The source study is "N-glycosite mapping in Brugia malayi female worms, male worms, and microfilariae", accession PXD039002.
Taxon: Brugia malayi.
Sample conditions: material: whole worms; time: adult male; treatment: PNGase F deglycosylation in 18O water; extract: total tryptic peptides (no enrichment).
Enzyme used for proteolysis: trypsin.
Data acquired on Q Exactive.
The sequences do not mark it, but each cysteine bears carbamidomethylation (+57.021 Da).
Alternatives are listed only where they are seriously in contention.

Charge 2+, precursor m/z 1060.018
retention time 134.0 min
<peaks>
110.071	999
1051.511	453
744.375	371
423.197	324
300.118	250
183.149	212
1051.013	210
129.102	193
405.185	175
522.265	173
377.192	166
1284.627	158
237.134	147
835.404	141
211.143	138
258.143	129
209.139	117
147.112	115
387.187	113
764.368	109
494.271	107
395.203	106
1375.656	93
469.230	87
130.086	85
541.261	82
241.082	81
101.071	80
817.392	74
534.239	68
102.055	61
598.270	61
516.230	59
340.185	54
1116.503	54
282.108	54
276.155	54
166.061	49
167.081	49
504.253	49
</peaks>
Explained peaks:
- 147.112: y1 +K
- 276.155: y2 +E
- 534.239: y4 +EE
- 744.375: y6 +PL
- 1284.627: y11
- 423.197: b4
- 522.265: b5 +V
- 764.368: b7 +NQ
- 835.404: b8 +A
- 1375.656: b13
- 129.102: y1-H2O
- 130.086: y1-NH3
- 387.187: y3-H2O
- 516.230: y4-H2O
- 405.185: b4-H2O
- 504.253: b5-H2O
- 817.392: b8-H2O
- 1116.503: b11-H2O
- 102.055: a1
- 258.143: a3
- 395.203: a4
- 494.271: a5
- 1051.013: p-H2O²⁺
- 1051.511: p-NH3²⁺
- 183.149: internal PL-CO
- 209.139: internal VH-CO
- 211.143: internal PL
- 237.134: internal VH
- 282.108: internal PSD-H2O
- 300.118: internal PSD
- 340.185: internal PLE
- 469.230: internal PLEE
- 541.261: internal PSDLQ
- 598.270: internal PLEEE
- 101.071: imm(Q)
- 110.071: imm(H)
Leading candidate: EGVHVNQAPSDLQPLEEEK
Confidence in the match: good, 90%
PTMs: none | Elemental formula: C90H143N25O34 | Calculated mass: 2118.0229 Da | Explained intensity: 94% | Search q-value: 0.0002 | Taxon: Brugia malayi | Neutral mass: 2118.021 Da | Order taken from the database: E1-H4, N6-Q7, P9-Q13, P14-L15